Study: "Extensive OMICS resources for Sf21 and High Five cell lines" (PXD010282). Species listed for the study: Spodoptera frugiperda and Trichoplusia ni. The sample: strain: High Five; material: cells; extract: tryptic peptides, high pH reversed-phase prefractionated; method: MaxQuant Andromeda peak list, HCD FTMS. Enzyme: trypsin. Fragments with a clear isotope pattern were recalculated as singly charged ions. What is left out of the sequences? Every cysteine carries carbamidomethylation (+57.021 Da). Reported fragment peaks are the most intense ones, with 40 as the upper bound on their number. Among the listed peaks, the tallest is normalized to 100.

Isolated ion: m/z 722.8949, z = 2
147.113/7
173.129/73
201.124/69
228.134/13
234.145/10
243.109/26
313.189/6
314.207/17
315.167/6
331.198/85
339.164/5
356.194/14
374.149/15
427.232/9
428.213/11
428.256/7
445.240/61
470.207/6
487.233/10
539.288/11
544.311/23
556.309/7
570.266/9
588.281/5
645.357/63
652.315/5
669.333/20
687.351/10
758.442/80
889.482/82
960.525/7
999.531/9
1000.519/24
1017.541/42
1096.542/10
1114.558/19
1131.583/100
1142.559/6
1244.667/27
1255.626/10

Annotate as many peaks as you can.
y1 147.113, a2 173.129, b2 201.124, IN internal 228.134, y2 234.145, NQ internal 243.109, y3-H2O 313.189, b3 314.207, TVN internal 315.167, y3 331.198, INQ internal 356.194, NQM internal 374.149, y4-H2O 427.232, y4-NH3 428.213, y4 445.240, INQM internal 487.233, b5-NH3 539.288, y5 544.311, b5 556.309, y6 645.357, b6 687.351, y7 758.442, y8 889.482, y9-H2O 999.531, y9-NH3 1000.519, y9 1017.541, y10-NH3 1114.558, y10 1131.583, y11 1244.667

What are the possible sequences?
SLINQMLTVNPSK
Confidence in the match: confident
Next best: none